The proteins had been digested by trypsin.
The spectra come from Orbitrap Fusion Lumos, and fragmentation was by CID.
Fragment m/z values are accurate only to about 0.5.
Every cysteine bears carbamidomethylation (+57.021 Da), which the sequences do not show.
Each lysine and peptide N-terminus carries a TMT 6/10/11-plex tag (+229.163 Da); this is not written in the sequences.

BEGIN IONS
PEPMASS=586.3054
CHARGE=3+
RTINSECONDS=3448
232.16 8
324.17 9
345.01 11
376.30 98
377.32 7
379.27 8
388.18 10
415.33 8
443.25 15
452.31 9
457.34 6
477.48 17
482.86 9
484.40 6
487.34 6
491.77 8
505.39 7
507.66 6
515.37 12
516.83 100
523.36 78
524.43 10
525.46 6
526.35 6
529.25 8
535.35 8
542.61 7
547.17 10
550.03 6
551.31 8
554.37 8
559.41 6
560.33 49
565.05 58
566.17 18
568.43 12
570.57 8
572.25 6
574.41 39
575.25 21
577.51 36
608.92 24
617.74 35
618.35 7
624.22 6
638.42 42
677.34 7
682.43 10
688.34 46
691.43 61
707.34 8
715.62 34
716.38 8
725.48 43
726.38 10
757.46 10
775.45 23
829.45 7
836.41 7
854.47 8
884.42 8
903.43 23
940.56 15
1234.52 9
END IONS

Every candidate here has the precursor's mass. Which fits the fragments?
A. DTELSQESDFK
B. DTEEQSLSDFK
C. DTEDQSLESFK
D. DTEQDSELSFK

Option A: DTELSQESDFK. b and y ions with a match: 14 for A, 8 for B, 6 for C and 6 for D.

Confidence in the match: almost certain
Assignments: 376.30 y1, 377.32 y1 isotope, 379.27 b5-H2O^2, 388.18 b5^2, 443.25 b6-H2O^2, 452.31 b6^2, 482.86 y6-H2O^2, 491.77 y6^2, 505.39 y2-H2O, 516.83 b7^2, 523.36 y2, 524.43 y2 isotope, 535.35 y7^2, 551.31 b8-H2O^2, 560.33 b8^2, 608.92 b9-H2O^2, 617.74 b9^2, 638.42 y3, 682.43 b10-H2O^2, 688.34 b4, 691.43 b10^2, 707.34 y10^2 or y4-H2O, 725.48 y4, 726.38 y4 isotope, 757.46 b5-H2O, 775.45 b5, 836.41 y5-H2O, 854.47 y5, 903.43 b6, 1234.52 b9